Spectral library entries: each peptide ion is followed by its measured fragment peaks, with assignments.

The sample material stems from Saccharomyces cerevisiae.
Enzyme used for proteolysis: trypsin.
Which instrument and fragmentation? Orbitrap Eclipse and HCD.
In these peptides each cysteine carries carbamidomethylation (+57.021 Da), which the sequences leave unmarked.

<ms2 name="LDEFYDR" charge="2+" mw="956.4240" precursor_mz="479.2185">
<masses>157.1331 171.1116 175.1178 181.6278 183.1118 185.1641 199.1797 200.1391 201.1229 204.1341 217.0812 227.1748 229.1174 245.0756 286.1343 286.1640 290.1447 290.5738 303.2001 324.2093 360.2239 366.2087 385.1927 387.1931 398.1651 447.2532 453.2070 470.7469 474.2627 525.2878 561.2971 571.3186 585.3004 600.2795 618.3190 628.3386 656.3359 672.3640 673.3771 687.3505 693.5826 711.3132 729.3187 731.4036 732.3972 746.4063 769.3853 787.3930 794.4086 802.3953 844.3447 844.4922</masses>
<heights>6 10 27 5 7 13 83 5 18 9 11 30 15 5 6 13 9 4 5 4 4 4 5 6 5 10 17 4 9 5 8 67 4 25 53 6 6 19 6 5 5 9 44 100 46 10 16 58 5 7 50 11</heights>
<ion>"" "" "y1" "" "" "" "" "" "a2" "" "" "" "b2" "" "" "" "y2" "" "" "" "" "" "" "" "" "" "y3" "" "" "" "" "" "" "y4" "" "" "" "" "" "" "" "y5-H2O" "y5" "" "" "" "" "" "" "" "y6" ""</ion>
</ms2>
Confidence: 0.99

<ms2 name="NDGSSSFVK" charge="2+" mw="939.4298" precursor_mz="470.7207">
<masses>150.5693 167.0446 173.1283 181.6413 182.0436 184.0706 185.0550 187.1056 199.0694 202.0817 212.0647 213.0500 215.6488 230.0759 242.0771 246.1810 249.1582 249.8005 260.6573 263.0681 270.0712 311.0991 347.1828 361.1983 387.1782 393.2498 397.2292 409.6869 414.6792 418.6919 426.1241 439.2077 448.1826 453.6957 459.7184 480.2811 496.1355 567.3126 573.1905 574.2959 581.2667 582.7594 646.2681 654.3432 664.2828 680.3369 693.3580 711.3649 808.3794 818.3643 826.3916 827.3772 836.3726 1624.1705</masses>
<heights>4 7 7 13 10 22 12 5 5 24 5 7 4 41 5 21 14 4 4 7 8 6 6 6 6 13 6 8 12 18 8 6 8 27 5 25 6 48 6 7 14 7 6 29 10 21 7 100 8 11 41 20 34 6</heights>
<ion>"" "" "" "" "" "" "" "" "" "a2" "b2-H2O" "b2-NH3" "" "b2" "" "y2" "" "" "" "" "b3-NH3" "" "y7-H2O++" "" "" "y3" "" "" "" "" "" "" "" "" "" "y4" "" "y5" "" "" "" "" "" "y6" "" "" "y7-H2O" "y7" "y8-H2O" "" "y8" "" "" ""</ion>
</ms2>
Confidence: 0.99

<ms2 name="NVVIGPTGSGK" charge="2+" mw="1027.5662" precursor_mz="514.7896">
<masses>159.0910 162.0904 169.0965 173.1280 175.1181 176.1067 181.6374 185.1646 186.1228 204.1339 207.1121 214.1175 217.0968 221.1277 235.1078 249.1585 253.0928 304.1283 304.1625 313.1864 322.1390 348.1847 388.1983 440.7258 474.2242 492.2411 546.2845 593.2851 595.3146 603.3078 614.7627 615.2563 615.3480 623.2964 632.8204 665.2908 665.7728 697.2839 706.3713 706.8304 716.3924 726.3553 731.3777 752.3284 760.3506 793.4025 815.4601 824.3461 844.4210 845.3948 855.3885 862.4218 880.4340 896.4419 915.4319 924.5121</masses>
<heights>7 12 10 7 11 11 15 5 100 5 29 58 11 16 15 20 9 20 6 37 9 8 21 12 6 21 17 64 10 82 10 14 19 17 25 9 7 8 23 7 73 15 8 15 10 72 88 10 7 7 10 7 44 6 8 10</heights>
<ion>"" "" "" "" "" "" "" "" "a2" "y2" "" "b2" "" "" "" "" "" "" "" "b3" "" "y4" "" "" "" "" "y6" "" "" "y7" "" "" "" "" "" "" "" "" "" "" "y8" "" "" "" "" "" "y9" "" "" "" "" "" "" "" "" ""</ion>
</ms2>
Confidence: 0.99

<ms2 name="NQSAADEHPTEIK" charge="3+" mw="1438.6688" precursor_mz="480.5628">
<masses>162.2674 181.6207 181.6374 183.1113 185.0905 199.1078 226.0809 243.1090 260.1962 272.2633 316.1530 427.2216 471.2389 484.7369 485.8016 520.2543 555.7779 587.3408 599.7903 631.3026 662.2979 718.3364 719.3272 726.5740 732.3461 938.3724 968.4982</masses>
<heights>14 21 66 18 24 24 25 34 51 19 34 29 59 53 19 60 22 100 27 34 28 53 23 19 24 21 24</heights>
<ion>"" "" "" "" "" "int(PT)" "b2-NH3" "b2" "y2" "" "" "y7++" "" "y8++" "" "y9++" "y10++" "y5" "" "" "" "" "" "" "" "" ""</ion>
</ms2>
Confidence: 0.99